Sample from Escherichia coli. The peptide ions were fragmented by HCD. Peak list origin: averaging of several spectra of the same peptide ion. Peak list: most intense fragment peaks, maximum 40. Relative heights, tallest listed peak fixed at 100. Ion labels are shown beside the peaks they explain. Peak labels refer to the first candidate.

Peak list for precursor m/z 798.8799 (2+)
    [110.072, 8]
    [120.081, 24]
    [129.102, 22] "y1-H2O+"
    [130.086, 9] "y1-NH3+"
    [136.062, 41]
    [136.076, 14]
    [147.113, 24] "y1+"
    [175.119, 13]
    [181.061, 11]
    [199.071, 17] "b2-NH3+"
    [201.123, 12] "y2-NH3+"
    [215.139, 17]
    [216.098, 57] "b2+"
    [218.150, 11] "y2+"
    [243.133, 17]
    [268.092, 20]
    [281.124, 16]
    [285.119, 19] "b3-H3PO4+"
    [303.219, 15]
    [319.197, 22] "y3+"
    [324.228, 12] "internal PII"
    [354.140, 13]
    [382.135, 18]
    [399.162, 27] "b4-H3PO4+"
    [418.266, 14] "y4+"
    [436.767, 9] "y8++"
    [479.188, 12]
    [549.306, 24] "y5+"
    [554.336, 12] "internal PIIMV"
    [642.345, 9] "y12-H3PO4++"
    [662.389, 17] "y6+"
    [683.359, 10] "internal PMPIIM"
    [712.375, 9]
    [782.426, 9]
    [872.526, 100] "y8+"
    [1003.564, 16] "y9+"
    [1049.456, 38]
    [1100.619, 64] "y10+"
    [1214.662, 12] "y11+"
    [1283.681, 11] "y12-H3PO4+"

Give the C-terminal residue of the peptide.
K, lysine.

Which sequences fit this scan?
  SQS[Phospho]NPMPIIMVTAK (near certain, 99%)